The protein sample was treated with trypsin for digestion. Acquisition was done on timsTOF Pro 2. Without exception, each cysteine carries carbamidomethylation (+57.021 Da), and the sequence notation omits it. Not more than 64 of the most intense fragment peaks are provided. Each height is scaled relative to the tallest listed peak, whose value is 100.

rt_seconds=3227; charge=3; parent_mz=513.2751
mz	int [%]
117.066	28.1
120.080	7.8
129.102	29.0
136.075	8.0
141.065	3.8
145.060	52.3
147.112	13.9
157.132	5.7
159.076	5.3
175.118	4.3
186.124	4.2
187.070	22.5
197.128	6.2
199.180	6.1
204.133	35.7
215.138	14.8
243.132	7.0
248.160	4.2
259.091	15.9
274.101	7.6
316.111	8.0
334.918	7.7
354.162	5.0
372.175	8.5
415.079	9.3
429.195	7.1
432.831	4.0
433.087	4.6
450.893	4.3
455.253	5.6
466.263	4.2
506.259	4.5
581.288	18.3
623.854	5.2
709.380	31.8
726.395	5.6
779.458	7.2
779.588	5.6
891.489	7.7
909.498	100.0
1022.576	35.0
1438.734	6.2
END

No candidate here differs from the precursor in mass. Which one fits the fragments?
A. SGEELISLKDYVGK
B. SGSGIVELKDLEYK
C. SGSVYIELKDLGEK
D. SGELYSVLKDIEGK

A fits best. Matched ions (b and y): 10 for A, 2 for B, 3 for C and 4 for D.

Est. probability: 0.99
Marked peaks: a2 117.066; y1-H2O 129.102; Imm-Y 136.075; b2 145.060; y1 147.112; internal GE-CO 159.076; y2-H2O 186.124; internal GE 187.070; y2 204.133; internal EL-CO 215.138; internal EL 243.132; internal EE 259.091; b3 274.101; internal GEE 316.111; internal EEL-H2O 354.162; internal EEL 372.175; internal GEEL 429.195; y8^2+ 455.253; y4 466.263; internal KDYV 506.259; y5 581.288; y11-H2O^2+ 623.854; y6 709.380; y8-H2O 891.489; y8 909.498; y9 1022.576